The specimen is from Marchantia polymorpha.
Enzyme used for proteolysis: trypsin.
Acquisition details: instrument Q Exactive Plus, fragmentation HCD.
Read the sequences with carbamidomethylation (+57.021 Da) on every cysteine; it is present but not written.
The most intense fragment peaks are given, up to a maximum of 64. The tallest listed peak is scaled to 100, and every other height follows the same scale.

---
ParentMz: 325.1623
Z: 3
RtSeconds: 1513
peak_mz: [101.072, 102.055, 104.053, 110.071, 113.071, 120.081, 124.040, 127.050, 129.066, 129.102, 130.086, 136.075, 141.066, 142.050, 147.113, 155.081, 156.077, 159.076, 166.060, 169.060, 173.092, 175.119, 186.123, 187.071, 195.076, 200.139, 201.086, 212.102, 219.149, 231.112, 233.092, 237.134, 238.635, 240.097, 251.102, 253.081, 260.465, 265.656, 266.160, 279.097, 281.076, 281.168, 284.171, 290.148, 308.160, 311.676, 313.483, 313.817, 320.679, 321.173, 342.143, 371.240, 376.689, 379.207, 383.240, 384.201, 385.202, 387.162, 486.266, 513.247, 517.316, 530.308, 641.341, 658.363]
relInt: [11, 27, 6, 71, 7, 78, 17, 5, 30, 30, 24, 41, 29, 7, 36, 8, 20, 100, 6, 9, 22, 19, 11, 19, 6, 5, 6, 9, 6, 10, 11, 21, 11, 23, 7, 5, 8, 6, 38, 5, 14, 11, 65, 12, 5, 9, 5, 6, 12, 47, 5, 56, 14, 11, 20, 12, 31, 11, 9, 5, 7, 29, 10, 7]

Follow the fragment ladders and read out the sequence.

A neutral mass of 972.465 Da follows from the precursor at m/z 325.1623 with charge 3+.

y ions: C-terminus first, starting mass water plus a proton (19.018):
y1 147.113: +128.095 = K
y2 284.171: +137.058 = H
y3 383.240: +99.069 = V
y4 530.308: +147.068 = F
y5 658.363: +128.055 = Q
Spacing between the final y ion and MH+: 315.11 = a mass that would fit E + W

These singly charged ions give only part of the sequence: (315.11 Da)QFVHK.

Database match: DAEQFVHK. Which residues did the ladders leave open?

- DAE: calculated 315.107, observed 315.11
The peptide's calculated mass is 972.466 Da.

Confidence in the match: 99%
Fragment matches: imm. Q (101.072) | imm. E (102.055) | imm. H (110.071) | imm. F (120.081) | y1-H2O (129.102) | y1-NH3 (130.086) | y1 (147.113) | a2 (159.076) | b2-H2O (169.060) | internal AE-CO (173.092) | b2 (187.071) | internal AE (201.086) | internal VH (237.134) | y4++ (265.656) | y2-H2O (266.160) | y2 (284.171) | y5-NH3++ (321.173) | y3 (383.240) | internal FVH (384.201) | y6-H2O++ (385.202) | y4 (530.308) | y5-NH3 (641.341) | y5 (658.363)